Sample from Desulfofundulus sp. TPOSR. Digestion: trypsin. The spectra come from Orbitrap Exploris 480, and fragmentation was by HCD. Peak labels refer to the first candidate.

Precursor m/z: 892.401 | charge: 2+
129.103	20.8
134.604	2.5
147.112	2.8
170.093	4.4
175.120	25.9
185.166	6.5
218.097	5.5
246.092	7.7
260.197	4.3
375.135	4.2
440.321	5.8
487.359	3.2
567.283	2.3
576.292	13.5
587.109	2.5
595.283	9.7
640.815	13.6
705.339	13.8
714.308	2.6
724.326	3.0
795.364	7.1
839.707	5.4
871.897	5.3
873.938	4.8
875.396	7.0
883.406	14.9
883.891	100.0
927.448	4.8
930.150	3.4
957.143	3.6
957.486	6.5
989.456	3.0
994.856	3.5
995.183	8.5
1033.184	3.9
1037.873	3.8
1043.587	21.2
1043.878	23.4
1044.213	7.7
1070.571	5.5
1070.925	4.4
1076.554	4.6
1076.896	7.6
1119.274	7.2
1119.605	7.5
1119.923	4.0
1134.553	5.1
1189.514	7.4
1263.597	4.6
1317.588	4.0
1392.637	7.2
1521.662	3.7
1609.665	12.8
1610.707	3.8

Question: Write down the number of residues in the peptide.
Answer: Peptide length = 14 residues.

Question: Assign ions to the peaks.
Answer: 175.120 -> y1, 595.283 -> y4, 724.326 -> y5, 795.364 -> y6, 576.292 -> y9^2, 640.815 -> y10^2, 705.339 -> y11^2, 246.092 -> b2, 375.135 -> b3, 1189.514 -> b10, 1317.588 -> b11, 1609.665 -> b13, 1134.553 -> y9-NH3, 567.283 -> y9-H2O^2, 1263.597 -> y10-NH3, 1392.637 -> y11-NH3, 218.097 -> a2, 883.406 -> p-H2O^2, 883.891 -> p-NH3^2

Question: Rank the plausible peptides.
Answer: NMEEESLRAEQYER, probability 0.99

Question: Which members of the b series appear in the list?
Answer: b2, b3, b10, b11 and b13.

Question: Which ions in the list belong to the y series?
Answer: y1, y4, y5, y6, y9, y10 and y11.

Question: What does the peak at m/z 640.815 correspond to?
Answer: At m/z 640.815 the ion is y10^2, which denotes the last 10 residues (ESLRAEQYER), charge 2+.